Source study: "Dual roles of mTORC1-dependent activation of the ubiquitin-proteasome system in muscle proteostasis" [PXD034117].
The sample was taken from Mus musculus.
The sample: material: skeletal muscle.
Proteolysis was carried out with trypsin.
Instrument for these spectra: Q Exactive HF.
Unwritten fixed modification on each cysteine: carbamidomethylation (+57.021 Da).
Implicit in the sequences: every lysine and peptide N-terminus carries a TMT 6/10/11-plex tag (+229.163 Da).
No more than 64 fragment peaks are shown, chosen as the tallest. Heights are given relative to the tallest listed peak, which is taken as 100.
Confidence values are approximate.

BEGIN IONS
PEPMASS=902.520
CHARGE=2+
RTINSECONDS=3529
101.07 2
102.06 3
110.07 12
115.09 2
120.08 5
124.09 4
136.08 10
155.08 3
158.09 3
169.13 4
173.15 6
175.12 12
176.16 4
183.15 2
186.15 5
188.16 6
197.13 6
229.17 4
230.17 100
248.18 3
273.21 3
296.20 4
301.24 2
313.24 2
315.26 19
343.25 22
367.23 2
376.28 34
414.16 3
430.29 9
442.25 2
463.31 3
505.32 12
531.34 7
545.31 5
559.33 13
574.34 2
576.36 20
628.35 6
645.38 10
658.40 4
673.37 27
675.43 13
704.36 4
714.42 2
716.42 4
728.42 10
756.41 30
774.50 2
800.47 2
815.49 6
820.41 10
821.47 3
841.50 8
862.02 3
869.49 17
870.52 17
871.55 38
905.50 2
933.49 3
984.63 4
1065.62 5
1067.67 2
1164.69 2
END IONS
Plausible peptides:
  ISENM(+15.99)IPVVAEK (prob. 99%)
Modifications: oxidation on M5
Calculated mass: 1803.0218 Da
Cleavages seen: 11 of 11
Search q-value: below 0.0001
From protein: Carboxylesterase 1D (Ces1d, Q8VCT4)
Precursor neutral mass: 1803.025 Da
Order not fixed by the main ion series: none
Peaks accounted for:
102.06: imm E
230.17: tag ion
296.20: int. PVV
315.26: a1
343.25: b1
367.23: int. PVVA
376.28: y1
430.29: b2
505.32: y2
531.34: a3
559.33: b3
576.36: y3
645.38: a4
658.40: y4-NH3
673.37: b4
675.43: y4
756.41: b5-CH4SO
774.50: y5
820.41: b5
869.49: b6-CH4SO
870.52: p-CH4SO^2
871.55: y6
905.50: a6
933.49: b6
984.63: y7
1065.62: b8-CH4SO
1067.67: y8-CH4SO
1164.69: b9-CH4SO